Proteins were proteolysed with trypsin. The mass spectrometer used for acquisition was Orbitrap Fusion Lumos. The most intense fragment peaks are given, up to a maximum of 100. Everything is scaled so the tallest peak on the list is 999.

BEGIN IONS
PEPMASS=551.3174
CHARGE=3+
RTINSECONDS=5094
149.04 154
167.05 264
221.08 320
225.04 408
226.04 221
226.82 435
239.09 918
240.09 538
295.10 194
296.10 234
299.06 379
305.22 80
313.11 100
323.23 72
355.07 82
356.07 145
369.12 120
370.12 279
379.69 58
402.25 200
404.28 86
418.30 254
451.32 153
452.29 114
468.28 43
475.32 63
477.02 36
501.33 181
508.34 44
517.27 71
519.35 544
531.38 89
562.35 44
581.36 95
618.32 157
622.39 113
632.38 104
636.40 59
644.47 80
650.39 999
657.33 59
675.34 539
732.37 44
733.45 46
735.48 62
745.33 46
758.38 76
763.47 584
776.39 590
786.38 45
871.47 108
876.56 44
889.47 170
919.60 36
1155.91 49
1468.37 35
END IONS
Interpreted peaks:
402.25,y3 +NIR
517.27,y4 +D
618.32,y5 +T
675.34,y6 +G
776.39,y7 +T
889.47,y8 +L
418.30,b1 +[TMTpro]-L
519.35,b2 +T
650.39,b3 +M
763.47,b4 +L
876.56,b5 +L
657.33,y6-18
758.38,y7-18
379.69,y7-18^2+
871.47,y8-18
501.33,b2-18
632.38,b3-18
622.39,a3
735.48,a4
305.22,intact tag
Ranking:
#1 [TMTpro]-LTMLLTGTDNIR (prob. 99%)
Modified residues: a TMTpro tag on the N-terminus; Molecular formula: C65[13C]7H127N17[15N]2O22S; Explained intensity: 45%; Measured neutral mass: 1650.930 Da